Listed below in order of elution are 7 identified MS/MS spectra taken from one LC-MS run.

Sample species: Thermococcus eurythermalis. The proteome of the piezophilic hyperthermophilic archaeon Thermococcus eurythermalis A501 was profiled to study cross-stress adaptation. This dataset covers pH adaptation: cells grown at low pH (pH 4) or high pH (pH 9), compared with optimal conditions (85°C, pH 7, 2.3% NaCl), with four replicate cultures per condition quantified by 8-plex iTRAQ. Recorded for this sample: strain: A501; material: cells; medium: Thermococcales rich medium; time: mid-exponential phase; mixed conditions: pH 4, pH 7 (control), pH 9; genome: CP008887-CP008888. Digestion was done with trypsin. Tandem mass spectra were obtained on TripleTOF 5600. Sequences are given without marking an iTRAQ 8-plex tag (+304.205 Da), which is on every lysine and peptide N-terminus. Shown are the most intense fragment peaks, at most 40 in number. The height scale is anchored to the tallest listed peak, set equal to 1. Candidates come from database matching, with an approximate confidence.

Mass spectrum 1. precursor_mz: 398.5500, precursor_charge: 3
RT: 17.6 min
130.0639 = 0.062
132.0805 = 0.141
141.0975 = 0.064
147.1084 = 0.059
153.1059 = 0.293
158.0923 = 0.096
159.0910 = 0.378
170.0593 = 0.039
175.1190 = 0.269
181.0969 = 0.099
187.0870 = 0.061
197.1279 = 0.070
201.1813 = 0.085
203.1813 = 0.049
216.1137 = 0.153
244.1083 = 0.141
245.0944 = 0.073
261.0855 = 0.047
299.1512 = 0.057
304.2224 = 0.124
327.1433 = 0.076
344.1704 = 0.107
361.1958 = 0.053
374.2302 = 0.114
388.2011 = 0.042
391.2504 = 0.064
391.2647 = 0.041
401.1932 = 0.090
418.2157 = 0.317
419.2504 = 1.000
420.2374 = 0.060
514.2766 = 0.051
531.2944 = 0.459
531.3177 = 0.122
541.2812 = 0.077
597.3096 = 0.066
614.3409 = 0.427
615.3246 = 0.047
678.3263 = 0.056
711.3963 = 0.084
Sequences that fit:
1) NPM[Oxidation]LGWR | near certain, 99%
Modified residues: oxidation on M3
Elemental formula: C46[13C]7H84N15[15N]O13S
Calculated monoisotopic mass: 1192.6330 Da
Taxon: Thermococcus eurythermalis
Precursor neutral mass: 1192.628 Da
Peak identities:
130.0639 = 0.062 n/a
132.0805 = 0.141 n/a
141.0975 = 0.064 n/a
147.1084 = 0.059 n/a
153.1059 = 0.293 n/a
158.0923 = 0.096 y1-NH3+
159.0910 = 0.378 imm(W)
170.0593 = 0.039 n/a
175.1190 = 0.269 y1+
181.0969 = 0.099 y2++
187.0870 = 0.061 n/a
197.1279 = 0.070 n/a
201.1813 = 0.085 n/a
203.1813 = 0.049 n/a
216.1137 = 0.153 internal GW-CO
244.1083 = 0.141 internal GW
245.0944 = 0.073 internal PM[Oxidation]
261.0855 = 0.047 n/a
299.1512 = 0.057 n/a
304.2224 = 0.124 n/a
327.1433 = 0.076 n/a
344.1704 = 0.107 y2-NH3+
361.1958 = 0.053 y2+
374.2302 = 0.114 n/a
388.2011 = 0.042 y6++
391.2504 = 0.064 n/a
391.2647 = 0.041 a1+
401.1932 = 0.090 y3-NH3+
418.2157 = 0.317 y3+
419.2504 = 1.000 b1+
420.2374 = 0.060 n/a
514.2766 = 0.051 y4-NH3+
531.2944 = 0.459 y4+
531.3177 = 0.122 n/a
541.2812 = 0.077 n/a
597.3096 = 0.066 precursor++
614.3409 = 0.427 y5-CH4SO+
615.3246 = 0.047 n/a
678.3263 = 0.056 y5+
711.3963 = 0.084 y6-CH4SO+

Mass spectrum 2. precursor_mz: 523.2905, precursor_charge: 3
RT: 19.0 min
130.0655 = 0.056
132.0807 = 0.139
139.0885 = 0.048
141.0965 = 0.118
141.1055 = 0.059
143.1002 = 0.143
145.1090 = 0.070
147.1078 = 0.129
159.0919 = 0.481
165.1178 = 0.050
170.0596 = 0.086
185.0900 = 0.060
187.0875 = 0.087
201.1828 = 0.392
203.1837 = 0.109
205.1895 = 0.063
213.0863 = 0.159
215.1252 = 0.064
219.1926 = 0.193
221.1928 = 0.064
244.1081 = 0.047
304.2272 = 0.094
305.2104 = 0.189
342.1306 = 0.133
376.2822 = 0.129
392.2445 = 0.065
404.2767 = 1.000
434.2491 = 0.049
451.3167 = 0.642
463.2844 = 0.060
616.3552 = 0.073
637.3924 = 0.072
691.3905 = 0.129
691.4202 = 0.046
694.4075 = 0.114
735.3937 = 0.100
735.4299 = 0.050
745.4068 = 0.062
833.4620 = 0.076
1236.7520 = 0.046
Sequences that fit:
1) VPDEEGWK | near certain, 99%
Modified residues: only the fixed ones
Elemental formula: C57[13C]14H110N16[15N]2O21
Calculated monoisotopic mass: 1566.8503 Da
Taxon: Thermococcus eurythermalis
Precursor neutral mass: 1566.850 Da
Peak identities:
130.0655 = 0.056 n/a
132.0807 = 0.139 n/a
139.0885 = 0.048 n/a
141.0965 = 0.118 n/a
141.1055 = 0.059 n/a
143.1002 = 0.143 n/a
145.1090 = 0.070 n/a
147.1078 = 0.129 n/a
159.0919 = 0.481 imm(W)
165.1178 = 0.050 n/a
170.0596 = 0.086 n/a
185.0900 = 0.060 internal PD-CO
187.0875 = 0.087 n/a
201.1828 = 0.392 n/a
203.1837 = 0.109 n/a
205.1895 = 0.063 n/a
213.0863 = 0.159 internal PD
215.1252 = 0.064 n/a
219.1926 = 0.193 n/a
221.1928 = 0.064 n/a
244.1081 = 0.047 internal GW
304.2272 = 0.094 n/a
305.2104 = 0.189 whole tag
342.1306 = 0.133 internal PDE
376.2822 = 0.129 a1+
392.2445 = 0.065 n/a
404.2767 = 1.000 b1+
434.2491 = 0.049 n/a
451.3167 = 0.642 y1+
463.2844 = 0.060 n/a
616.3552 = 0.073 b3+
637.3924 = 0.072 y2+
691.3905 = 0.129 n/a
691.4202 = 0.046 n/a
694.4075 = 0.114 y3+
735.3937 = 0.100 n/a
735.4299 = 0.050 n/a
745.4068 = 0.062 b4+
833.4620 = 0.076 n/a
1236.7520 = 0.046 n/a

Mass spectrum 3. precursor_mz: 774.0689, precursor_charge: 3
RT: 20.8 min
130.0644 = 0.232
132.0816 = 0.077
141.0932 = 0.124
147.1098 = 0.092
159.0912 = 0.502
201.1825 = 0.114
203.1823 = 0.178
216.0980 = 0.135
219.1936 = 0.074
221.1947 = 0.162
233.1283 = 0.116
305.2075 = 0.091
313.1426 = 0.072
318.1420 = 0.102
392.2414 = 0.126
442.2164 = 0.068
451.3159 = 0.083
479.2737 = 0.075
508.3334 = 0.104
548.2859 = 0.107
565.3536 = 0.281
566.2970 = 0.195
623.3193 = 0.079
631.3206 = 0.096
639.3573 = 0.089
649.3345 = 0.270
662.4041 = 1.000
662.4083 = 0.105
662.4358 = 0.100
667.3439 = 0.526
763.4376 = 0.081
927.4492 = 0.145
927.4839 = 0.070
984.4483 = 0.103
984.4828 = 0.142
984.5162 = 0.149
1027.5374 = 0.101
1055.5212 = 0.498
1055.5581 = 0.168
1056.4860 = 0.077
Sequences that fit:
1) SSSTPYGAWTTNTPGGK | near certain, 99%
Modified residues: only the fixed ones
Elemental formula: C88[13C]14H158N26[15N]2O33
Calculated monoisotopic mass: 2319.1956 Da
Taxon: Thermococcus eurythermalis
Precursor neutral mass: 2319.185 Da
Peak identities:
130.0644 = 0.232 n/a
132.0816 = 0.077 n/a
141.0932 = 0.124 n/a
147.1098 = 0.092 n/a
159.0912 = 0.502 imm(W)
201.1825 = 0.114 n/a
203.1823 = 0.178 n/a
216.0980 = 0.135 internal TN
219.1936 = 0.074 n/a
221.1947 = 0.162 n/a
233.1283 = 0.116 n/a
305.2075 = 0.091 whole tag
313.1426 = 0.072 internal NTP
318.1420 = 0.102 internal PYG
392.2414 = 0.126 b1+
442.2164 = 0.068 n/a
451.3159 = 0.083 y1+
479.2737 = 0.075 b2+
508.3334 = 0.104 y2+
548.2859 = 0.107 b3-H2O+
565.3536 = 0.281 y3+
566.2970 = 0.195 b3+
623.3193 = 0.079 n/a
631.3206 = 0.096 n/a
639.3573 = 0.089 a4+
649.3345 = 0.270 b4-H2O+
662.4041 = 1.000 n/a
662.4083 = 0.105 y4+
662.4358 = 0.100 n/a
667.3439 = 0.526 b4+
763.4376 = 0.081 y5+
927.4492 = 0.145 n/a
927.4839 = 0.070 b6+
984.4483 = 0.103 n/a
984.4828 = 0.142 b7+
984.5162 = 0.149 n/a
1027.5374 = 0.101 a8+
1055.5212 = 0.498 b8+
1055.5581 = 0.168 n/a
1056.4860 = 0.077 n/a

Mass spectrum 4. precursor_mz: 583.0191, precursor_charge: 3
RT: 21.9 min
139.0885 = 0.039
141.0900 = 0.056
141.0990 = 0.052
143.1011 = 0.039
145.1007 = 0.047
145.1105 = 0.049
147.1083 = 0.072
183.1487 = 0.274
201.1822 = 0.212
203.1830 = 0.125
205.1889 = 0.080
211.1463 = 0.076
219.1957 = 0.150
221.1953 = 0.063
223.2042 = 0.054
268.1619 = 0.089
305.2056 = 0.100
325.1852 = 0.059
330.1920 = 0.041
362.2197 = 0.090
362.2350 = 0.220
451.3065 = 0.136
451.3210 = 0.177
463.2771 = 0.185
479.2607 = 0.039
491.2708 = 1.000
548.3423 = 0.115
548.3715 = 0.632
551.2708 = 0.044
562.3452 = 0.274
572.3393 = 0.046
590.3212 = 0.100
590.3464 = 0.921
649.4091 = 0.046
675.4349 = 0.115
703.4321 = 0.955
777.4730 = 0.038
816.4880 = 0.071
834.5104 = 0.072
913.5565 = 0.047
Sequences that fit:
1) GEVLPIGGATPK | near certain, 99%
Modified residues: only the fixed ones
Elemental formula: C65[13C]14H135N19[15N]2O22
Calculated monoisotopic mass: 1746.0501 Da
Taxon: Thermococcus eurythermalis
Precursor neutral mass: 1746.035 Da
Peak identities:
139.0885 = 0.039 n/a
141.0900 = 0.056 n/a
141.0990 = 0.052 n/a
143.1011 = 0.039 n/a
145.1007 = 0.047 n/a
145.1105 = 0.049 n/a
147.1083 = 0.072 n/a
183.1487 = 0.274 internal LP-CO
201.1822 = 0.212 n/a
203.1830 = 0.125 n/a
205.1889 = 0.080 n/a
211.1463 = 0.076 internal LP
219.1957 = 0.150 n/a
221.1953 = 0.063 n/a
223.2042 = 0.054 n/a
268.1619 = 0.089 internal PIG
305.2056 = 0.100 n/a
325.1852 = 0.059 internal PIGG
330.1920 = 0.041 n/a
362.2197 = 0.090 n/a
362.2350 = 0.220 b1+
451.3065 = 0.136 n/a
451.3210 = 0.177 y1+
463.2771 = 0.185 a2+
479.2607 = 0.039 n/a
491.2708 = 1.000 b2+
548.3423 = 0.115 n/a
548.3715 = 0.632 y2+
551.2708 = 0.044 n/a
562.3452 = 0.274 a3+
572.3393 = 0.046 b3-H2O+
590.3212 = 0.100 n/a
590.3464 = 0.921 b3+
649.4091 = 0.046 y3+
675.4349 = 0.115 a4+
703.4321 = 0.955 b4+
777.4730 = 0.038 y5+
816.4880 = 0.071 y6-H2O+
834.5104 = 0.072 y6+
913.5565 = 0.047 b6+

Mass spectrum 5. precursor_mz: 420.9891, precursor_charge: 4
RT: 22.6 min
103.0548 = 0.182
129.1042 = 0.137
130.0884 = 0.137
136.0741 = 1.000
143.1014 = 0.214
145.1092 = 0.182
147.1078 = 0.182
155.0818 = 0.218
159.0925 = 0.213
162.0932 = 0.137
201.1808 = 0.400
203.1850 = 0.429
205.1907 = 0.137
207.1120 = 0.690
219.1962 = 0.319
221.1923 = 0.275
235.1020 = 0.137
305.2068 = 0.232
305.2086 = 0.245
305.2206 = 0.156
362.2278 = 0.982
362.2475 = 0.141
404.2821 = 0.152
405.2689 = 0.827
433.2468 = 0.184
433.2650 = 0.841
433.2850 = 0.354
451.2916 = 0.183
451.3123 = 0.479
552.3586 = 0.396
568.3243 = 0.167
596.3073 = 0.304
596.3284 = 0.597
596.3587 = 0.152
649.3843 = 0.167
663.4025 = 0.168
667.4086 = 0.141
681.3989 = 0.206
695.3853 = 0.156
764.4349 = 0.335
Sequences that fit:
1) GAYVSFAETK | near certain, 99%
Modified residues: only the fixed ones
Elemental formula: C63[13C]14H121N17[15N]2O22
Calculated monoisotopic mass: 1679.9344 Da
Taxon: Thermococcus eurythermalis
Precursor neutral mass: 1679.927 Da
Peak identities:
103.0548 = 0.182 n/a
129.1042 = 0.137 n/a
130.0884 = 0.137 n/a
136.0741 = 1.000 imm(Y)
143.1014 = 0.214 n/a
145.1092 = 0.182 n/a
147.1078 = 0.182 n/a
155.0818 = 0.218 n/a
159.0925 = 0.213 n/a
162.0932 = 0.137 n/a
201.1808 = 0.400 n/a
203.1850 = 0.429 n/a
205.1907 = 0.137 n/a
207.1120 = 0.690 internal AY-CO
219.1962 = 0.319 n/a
221.1923 = 0.275 n/a
235.1020 = 0.137 internal AY
305.2068 = 0.232 n/a
305.2086 = 0.245 whole tag
305.2206 = 0.156 n/a
362.2278 = 0.982 b1+
362.2475 = 0.141 n/a
404.2821 = 0.152 n/a
405.2689 = 0.827 a2+
433.2468 = 0.184 n/a
433.2650 = 0.841 b2+
433.2850 = 0.354 n/a
451.2916 = 0.183 n/a
451.3123 = 0.479 y1+
552.3586 = 0.396 y2+
568.3243 = 0.167 n/a
596.3073 = 0.304 n/a
596.3284 = 0.597 b3+
596.3587 = 0.152 n/a
649.3843 = 0.167 n/a
663.4025 = 0.168 n/a
667.4086 = 0.141 n/a
681.3989 = 0.206 y3+
695.3853 = 0.156 n/a
764.4349 = 0.335 n/a

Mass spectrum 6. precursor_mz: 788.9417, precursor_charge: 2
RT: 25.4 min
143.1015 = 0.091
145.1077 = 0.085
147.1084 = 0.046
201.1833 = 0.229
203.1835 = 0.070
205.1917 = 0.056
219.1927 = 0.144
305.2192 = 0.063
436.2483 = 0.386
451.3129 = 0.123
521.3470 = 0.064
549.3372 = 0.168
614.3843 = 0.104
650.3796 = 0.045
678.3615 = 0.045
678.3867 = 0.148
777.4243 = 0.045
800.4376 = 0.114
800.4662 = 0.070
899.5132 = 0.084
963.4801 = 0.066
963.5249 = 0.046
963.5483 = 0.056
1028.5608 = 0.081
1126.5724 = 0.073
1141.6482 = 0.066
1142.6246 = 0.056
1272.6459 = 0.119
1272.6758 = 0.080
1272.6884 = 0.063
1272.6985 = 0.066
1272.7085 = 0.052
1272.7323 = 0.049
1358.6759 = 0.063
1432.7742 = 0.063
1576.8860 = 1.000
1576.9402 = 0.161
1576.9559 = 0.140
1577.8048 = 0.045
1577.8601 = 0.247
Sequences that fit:
1) MIEVGEYK | near certain, 99%
Modified residues: only the fixed ones
Elemental formula: C57[13C]14H117N15[15N]2O20S
Calculated monoisotopic mass: 1575.8792 Da
Taxon: Thermococcus eurythermalis
Precursor neutral mass: 1575.869 Da
Peak identities:
143.1015 = 0.091 n/a
145.1077 = 0.085 n/a
147.1084 = 0.046 n/a
201.1833 = 0.229 n/a
203.1835 = 0.070 n/a
205.1917 = 0.056 n/a
219.1927 = 0.144 n/a
305.2192 = 0.063 n/a
436.2483 = 0.386 b1+
451.3129 = 0.123 y1+
521.3470 = 0.064 a2+
549.3372 = 0.168 b2+
614.3843 = 0.104 y2+
650.3796 = 0.045 a3+
678.3615 = 0.045 n/a
678.3867 = 0.148 b3+
777.4243 = 0.045 b4+
800.4376 = 0.114 y4+
800.4662 = 0.070 n/a
899.5132 = 0.084 y5+
963.4801 = 0.066 n/a
963.5249 = 0.046 b6+
963.5483 = 0.056 n/a
1028.5608 = 0.081 y6+
1126.5724 = 0.073 b7+
1141.6482 = 0.066 y7+
1142.6246 = 0.056 n/a
1272.6459 = 0.119 n/a
1272.6758 = 0.080 n/a
1272.6884 = 0.063 n/a
1272.6985 = 0.066 n/a
1272.7085 = 0.052 n/a
1272.7323 = 0.049 n/a
1358.6759 = 0.063 n/a
1432.7742 = 0.063 n/a
1576.8860 = 1.000 precursor+
1576.9402 = 0.161 n/a
1576.9559 = 0.140 n/a
1577.8048 = 0.045 n/a
1577.8601 = 0.247 n/a

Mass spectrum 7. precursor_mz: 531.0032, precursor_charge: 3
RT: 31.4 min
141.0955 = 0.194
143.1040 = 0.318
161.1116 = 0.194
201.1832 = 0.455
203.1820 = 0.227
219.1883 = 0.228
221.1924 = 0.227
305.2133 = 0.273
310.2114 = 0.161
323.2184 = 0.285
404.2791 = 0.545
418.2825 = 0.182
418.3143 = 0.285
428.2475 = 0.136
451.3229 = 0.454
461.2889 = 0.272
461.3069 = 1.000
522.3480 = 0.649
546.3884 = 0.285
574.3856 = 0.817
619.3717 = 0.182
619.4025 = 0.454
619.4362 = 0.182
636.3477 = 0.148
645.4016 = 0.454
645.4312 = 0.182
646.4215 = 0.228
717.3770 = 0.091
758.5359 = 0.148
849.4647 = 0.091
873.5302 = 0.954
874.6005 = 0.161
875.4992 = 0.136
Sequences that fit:
1) VGLALDVPAK | near certain, 99%
Modified residues: only the fixed ones
Elemental formula: C59[13C]14H127N17[15N]2O19
Calculated monoisotopic mass: 1589.9966 Da
Taxon: Thermococcus eurythermalis
Precursor neutral mass: 1589.988 Da
Peak identities:
141.0955 = 0.194 n/a
143.1040 = 0.318 n/a
161.1116 = 0.194 n/a
201.1832 = 0.455 n/a
203.1820 = 0.227 n/a
219.1883 = 0.228 n/a
221.1924 = 0.227 n/a
305.2133 = 0.273 whole tag
310.2114 = 0.161 y3++
323.2184 = 0.285 n/a
404.2791 = 0.545 b1+
418.2825 = 0.182 n/a
418.3143 = 0.285 n/a
428.2475 = 0.136 n/a
451.3229 = 0.454 y1+
461.2889 = 0.272 n/a
461.3069 = 1.000 b2+
522.3480 = 0.649 y2+
546.3884 = 0.285 a3+
574.3856 = 0.817 b3+
619.3717 = 0.182 n/a
619.4025 = 0.454 y3+
619.4362 = 0.182 n/a
636.3477 = 0.148 n/a
645.4016 = 0.454 n/a
645.4312 = 0.182 b4+
646.4215 = 0.228 n/a
717.3770 = 0.091 n/a
758.5359 = 0.148 b5+
849.4647 = 0.091 n/a
873.5302 = 0.954 b6+
874.6005 = 0.161 n/a
875.4992 = 0.136 n/a